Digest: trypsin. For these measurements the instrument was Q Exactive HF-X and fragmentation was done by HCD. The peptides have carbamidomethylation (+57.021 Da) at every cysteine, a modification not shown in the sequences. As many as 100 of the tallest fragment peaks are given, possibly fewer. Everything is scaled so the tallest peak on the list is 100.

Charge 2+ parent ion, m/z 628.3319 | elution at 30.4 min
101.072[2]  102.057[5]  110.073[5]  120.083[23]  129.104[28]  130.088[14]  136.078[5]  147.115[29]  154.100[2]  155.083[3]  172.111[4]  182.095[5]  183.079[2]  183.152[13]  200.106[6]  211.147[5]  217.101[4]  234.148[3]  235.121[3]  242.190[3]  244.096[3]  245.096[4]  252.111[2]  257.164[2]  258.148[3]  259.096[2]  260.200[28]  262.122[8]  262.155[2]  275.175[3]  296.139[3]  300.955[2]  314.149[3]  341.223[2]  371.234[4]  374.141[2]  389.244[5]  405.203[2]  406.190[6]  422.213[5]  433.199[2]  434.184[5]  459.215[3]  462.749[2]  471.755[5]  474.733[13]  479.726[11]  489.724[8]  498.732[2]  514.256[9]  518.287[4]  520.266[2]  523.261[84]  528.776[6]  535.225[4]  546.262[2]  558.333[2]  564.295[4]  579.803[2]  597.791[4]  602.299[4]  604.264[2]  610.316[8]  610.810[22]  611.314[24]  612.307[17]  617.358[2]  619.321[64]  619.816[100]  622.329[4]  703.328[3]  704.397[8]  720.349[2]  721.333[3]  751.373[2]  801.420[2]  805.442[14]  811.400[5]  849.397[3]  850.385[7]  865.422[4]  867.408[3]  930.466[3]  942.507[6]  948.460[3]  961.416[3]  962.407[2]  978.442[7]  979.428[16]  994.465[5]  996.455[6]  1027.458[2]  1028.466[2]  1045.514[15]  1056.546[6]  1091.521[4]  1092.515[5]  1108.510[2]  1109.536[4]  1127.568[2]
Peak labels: 147.115 is y1, 260.200 is y2, 389.244 is y3, 518.287 is y4, 617.358 is y5, 704.397 is y6, 805.442 is y7, 942.507 is y8, 471.755 is y8++, 1056.546 is y9, 528.776 is y9++, 564.295 is y10++, 200.106 is b2, 314.149 is b3, 867.408 is b8, 996.455 is b9, 498.732 is b9++, 1109.536 is b10, 129.104 is y1-H2O, 130.088 is y1-NH3, 242.190 is y2-H2O, 371.234 is y3-H2O, 462.749 is y8-H2O++, 520.266 is y9-NH3++, 182.095 is b2-H2O, 183.079 is b2-NH3, 296.139 is b3-H2O, 433.199 is b4-H2O, 434.184 is b4-NH3, 720.349 is b7-H2O, 721.333 is b7-NH3, 849.397 is b8-H2O, 850.385 is b8-NH3, 978.442 is b9-H2O, 979.428 is b9-NH3, 489.724 is b9-H2O++, 1091.521 is b10-H2O, 1092.515 is b10-NH3, 546.262 is b10-H2O++, 101.072 is a1, 172.111 is a2, 619.321 is precursor-H2O++, 619.816 is precursor-NH3++, 252.111 is int. NH, 259.096 is int. EE, 102.057 is immonium E, 110.073 is immonium H
Best hit: QANHTSVEELK
How sure: 90%
Could also be: none
PTMs: none; Share of listed intensity explained: 55%; Source protein: Endopeptidase p60 (CNY62_03815, A0A1D2L2U8); Protein positions: 91-101; Taxon: Brochothrix thermosphacta; Cleavage: one end was not made by the enzyme; Order taken from the database: none